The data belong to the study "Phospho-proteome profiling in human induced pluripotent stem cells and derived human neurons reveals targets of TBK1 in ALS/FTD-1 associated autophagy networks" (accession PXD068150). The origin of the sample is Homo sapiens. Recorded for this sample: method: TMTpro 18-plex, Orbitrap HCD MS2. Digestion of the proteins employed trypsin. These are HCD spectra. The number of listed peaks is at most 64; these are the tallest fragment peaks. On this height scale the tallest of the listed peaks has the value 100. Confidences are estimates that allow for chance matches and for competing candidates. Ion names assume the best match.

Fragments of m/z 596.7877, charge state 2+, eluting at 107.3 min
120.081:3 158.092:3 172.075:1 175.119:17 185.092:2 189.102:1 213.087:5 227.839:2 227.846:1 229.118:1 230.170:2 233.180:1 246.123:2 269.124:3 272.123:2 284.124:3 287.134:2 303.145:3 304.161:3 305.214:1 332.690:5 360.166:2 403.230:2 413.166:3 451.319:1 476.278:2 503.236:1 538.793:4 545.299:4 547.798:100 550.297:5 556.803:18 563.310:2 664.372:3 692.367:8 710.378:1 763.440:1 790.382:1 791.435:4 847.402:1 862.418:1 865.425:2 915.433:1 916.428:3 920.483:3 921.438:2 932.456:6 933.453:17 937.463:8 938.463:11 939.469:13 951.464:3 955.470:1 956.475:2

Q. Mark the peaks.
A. 120.081 is imm(F); 158.092 is y1-NH3; 175.119 is y1; 229.118 is int. VE; 287.134 is y2-NH3; 304.161 is y2; 305.214 is cleaved tag; 403.230 is y3; 476.278 is b3; 545.299 is b4-H3PO4; 547.798 is p-H3PO4^2+; 550.297 is y4; 692.367 is b5-H3PO4; 791.435 is b6-H3PO4; 920.483 is b7-H3PO4

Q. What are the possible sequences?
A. (tmtpro)-GGGS(ph)FVER
How sure: almost certain

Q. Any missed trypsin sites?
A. None were missed.

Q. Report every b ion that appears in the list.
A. b3.